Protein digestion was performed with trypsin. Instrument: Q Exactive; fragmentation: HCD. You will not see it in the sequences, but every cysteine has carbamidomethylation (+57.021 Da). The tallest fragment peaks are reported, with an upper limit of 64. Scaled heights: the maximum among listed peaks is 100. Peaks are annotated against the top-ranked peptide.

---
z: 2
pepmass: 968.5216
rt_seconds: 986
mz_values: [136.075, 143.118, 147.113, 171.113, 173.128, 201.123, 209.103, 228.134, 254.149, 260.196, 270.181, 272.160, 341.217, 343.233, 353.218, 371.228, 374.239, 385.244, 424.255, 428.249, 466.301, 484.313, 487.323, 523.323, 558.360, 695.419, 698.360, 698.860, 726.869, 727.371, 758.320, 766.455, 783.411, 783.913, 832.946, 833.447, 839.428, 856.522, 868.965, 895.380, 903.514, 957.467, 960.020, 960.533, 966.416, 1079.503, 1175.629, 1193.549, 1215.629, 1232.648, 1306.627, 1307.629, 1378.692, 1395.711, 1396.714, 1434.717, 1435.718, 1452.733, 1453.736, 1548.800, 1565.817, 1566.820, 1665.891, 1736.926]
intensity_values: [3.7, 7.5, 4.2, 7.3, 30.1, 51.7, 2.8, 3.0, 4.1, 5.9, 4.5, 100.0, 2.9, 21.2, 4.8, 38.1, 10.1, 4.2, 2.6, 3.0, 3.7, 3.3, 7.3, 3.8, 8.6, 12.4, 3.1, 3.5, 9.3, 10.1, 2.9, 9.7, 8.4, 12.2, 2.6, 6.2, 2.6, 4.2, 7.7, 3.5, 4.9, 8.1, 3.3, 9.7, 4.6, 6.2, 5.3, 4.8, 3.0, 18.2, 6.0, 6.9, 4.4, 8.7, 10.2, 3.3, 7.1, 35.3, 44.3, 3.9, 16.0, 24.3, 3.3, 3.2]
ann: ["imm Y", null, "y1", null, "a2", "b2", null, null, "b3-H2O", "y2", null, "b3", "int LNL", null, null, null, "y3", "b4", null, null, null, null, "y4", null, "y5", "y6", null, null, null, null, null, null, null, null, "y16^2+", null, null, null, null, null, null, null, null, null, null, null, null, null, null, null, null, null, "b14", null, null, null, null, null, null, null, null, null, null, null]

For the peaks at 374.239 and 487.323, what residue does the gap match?
The observed gap, 113.084, agrees with the residue mass of leucine or isoleucine (L/I), 113.084.

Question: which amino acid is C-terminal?
K (lysine).

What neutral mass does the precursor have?
1935.029 Da, the result of (m/z minus 1.00728) times 2.

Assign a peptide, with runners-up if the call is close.
TVAIIGYGSQGHGHALNLK, probability 99%

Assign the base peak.
The m/z 272.160 peak is b3, meaning the first 3 residues (TVA), charge 1+.